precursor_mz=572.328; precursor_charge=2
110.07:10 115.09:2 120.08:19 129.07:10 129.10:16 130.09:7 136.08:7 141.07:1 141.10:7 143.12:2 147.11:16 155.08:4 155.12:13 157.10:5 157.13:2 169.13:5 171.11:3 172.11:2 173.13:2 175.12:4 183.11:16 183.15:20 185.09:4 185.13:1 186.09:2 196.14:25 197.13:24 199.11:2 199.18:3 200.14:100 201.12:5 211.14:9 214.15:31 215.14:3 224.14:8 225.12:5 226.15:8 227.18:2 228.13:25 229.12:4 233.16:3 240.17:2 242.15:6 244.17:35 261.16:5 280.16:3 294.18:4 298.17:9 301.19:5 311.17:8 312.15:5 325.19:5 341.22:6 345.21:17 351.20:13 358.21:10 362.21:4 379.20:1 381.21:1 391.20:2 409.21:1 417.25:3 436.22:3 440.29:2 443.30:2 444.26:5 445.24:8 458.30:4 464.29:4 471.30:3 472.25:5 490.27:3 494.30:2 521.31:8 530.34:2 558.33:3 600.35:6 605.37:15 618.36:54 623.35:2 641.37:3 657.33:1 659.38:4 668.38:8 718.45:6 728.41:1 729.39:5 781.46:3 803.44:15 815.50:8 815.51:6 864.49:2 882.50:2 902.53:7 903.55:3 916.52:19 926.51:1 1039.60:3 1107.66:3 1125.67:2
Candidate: NILGQPGLGFK (confident)
Mods: none
Calculated mass: 1142.6448 Da
Share of listed intensity explained: 40%
Cleavages seen: 8 of 10
Specificity: one end was not made by the enzyme
Annotated peaks: 120.08 is Imm-F | 129.10 is y1-H2O | 130.09 is y1-NH3 | 147.11 is y1 | 200.14 is a2 | 228.13 is b2 | 261.16 is y5 2+ | 294.18 is y2 | 325.19 is internal PGLG | 341.22 is b3 | 351.20 is y3 | 381.21 is b4-NH3 | 464.29 is y4 | 472.25 is internal PGLGF | 521.31 is y5 | 618.36 is y6 | 623.35 is b6 | 729.39 is y7-NH3 | 803.44 is y8 | 916.52 is y9

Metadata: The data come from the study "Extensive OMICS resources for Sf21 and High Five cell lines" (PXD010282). The study covers Spodoptera frugiperda and Trichoplusia ni. The sample: strain: Sf21; material: cells; extract: tryptic peptides, high pH reversed-phase prefractionated; method: MaxQuant Andromeda peak list, HCD FTMS. Cleaved with trypsin. Fragment m/z values are singly charged equivalents where a charge could be assigned, and as recorded otherwise.